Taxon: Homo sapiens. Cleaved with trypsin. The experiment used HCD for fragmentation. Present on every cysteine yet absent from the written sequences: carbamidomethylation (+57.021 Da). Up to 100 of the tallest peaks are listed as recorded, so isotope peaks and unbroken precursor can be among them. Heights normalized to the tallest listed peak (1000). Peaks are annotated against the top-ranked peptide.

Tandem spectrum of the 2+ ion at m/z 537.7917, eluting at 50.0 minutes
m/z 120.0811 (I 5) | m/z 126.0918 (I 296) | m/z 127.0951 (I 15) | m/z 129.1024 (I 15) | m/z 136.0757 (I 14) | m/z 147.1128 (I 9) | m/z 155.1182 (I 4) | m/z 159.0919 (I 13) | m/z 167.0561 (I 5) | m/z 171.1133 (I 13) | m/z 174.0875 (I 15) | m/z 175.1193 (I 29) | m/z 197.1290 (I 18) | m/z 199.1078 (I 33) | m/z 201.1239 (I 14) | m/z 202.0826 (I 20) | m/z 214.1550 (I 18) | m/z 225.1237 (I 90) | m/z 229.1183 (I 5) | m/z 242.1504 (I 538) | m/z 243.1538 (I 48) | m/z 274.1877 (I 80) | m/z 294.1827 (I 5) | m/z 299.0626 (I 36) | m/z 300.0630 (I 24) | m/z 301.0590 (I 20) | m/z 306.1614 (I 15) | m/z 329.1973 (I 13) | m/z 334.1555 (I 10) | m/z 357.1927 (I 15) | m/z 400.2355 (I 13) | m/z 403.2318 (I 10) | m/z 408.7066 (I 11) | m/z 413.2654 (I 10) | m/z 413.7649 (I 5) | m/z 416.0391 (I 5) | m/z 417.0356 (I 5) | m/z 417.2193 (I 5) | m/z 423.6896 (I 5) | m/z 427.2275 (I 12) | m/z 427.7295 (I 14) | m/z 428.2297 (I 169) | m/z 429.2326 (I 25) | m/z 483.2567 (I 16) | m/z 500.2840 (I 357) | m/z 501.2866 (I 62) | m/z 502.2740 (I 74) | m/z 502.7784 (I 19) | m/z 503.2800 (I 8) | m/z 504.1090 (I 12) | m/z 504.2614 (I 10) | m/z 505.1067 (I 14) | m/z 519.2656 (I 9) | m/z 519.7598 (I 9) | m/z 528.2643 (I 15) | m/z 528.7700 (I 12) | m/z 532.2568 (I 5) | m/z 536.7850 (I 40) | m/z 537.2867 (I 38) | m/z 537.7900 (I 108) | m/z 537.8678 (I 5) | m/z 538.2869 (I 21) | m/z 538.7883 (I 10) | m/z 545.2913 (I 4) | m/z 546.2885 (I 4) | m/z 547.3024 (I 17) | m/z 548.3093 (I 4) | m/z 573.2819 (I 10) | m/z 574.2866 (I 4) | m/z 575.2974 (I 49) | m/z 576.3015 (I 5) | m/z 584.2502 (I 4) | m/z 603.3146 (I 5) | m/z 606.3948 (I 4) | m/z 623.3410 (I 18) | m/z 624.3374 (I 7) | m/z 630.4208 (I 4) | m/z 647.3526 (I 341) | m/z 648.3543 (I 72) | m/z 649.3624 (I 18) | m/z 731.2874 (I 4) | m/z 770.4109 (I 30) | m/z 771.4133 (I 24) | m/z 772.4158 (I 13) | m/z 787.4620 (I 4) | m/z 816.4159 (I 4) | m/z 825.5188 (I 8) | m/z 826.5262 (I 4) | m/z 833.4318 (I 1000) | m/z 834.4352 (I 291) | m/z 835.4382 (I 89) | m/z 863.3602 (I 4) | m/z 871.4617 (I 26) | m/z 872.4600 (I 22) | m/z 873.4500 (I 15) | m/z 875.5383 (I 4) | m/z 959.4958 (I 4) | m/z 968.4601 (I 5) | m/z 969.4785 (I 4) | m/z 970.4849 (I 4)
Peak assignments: [(175.1193, "y1 +R"), (274.1877, "y2 +V"), (403.2318, "y3 +E"), (500.2840, "y4 +P"), (647.3526, "y5 +F"), (833.4318, "y6 +W"), (417.2193, "y6 2+"), (242.1504, "b2 +(ac)-AK"), (428.2297, "b3 +W"), (575.2974, "b4 +F"), (483.2567, "y4-NH3"), (408.7066, "y6-NH3 2+"), (225.1237, "b2-NH3"), (214.1550, "a2"), (400.2355, "a3"), (547.3024, "a4"), (537.7900, "prec 2+"), (201.1239, "int EV-CO"), (229.1183, "int EV"), (306.1614, "int WF-CO"), (334.1555, "int WF"), (120.0811, "imm(F)"), (159.0919, "imm(W)"), (243.1538, "b2 13C"), (429.2326, "b3 13C"), (501.2866, "y4 13C"), (538.2869, "prec 2+ 13C"), (538.7883, "prec 2+ 13C2"), (548.3093, "a4 13C"), (576.3015, "b4 13C"), (648.3543, "y5 13C"), (649.3624, "y5 13C2"), (834.4352, "y6 13C"), (835.4382, "y6 13C2")]
Candidates, best first:
1. (ac)-AKWFPEVR (95%)
Modified residues: acetylation on the N-terminus
Calculated mass: 1073.5658 Da
Intensity explained: 76%
Bond coverage: 6 of 7
Species: Homo sapiens
Neutral mass: 1073.569 Da
Order not fixed by the main ion series: A1-K2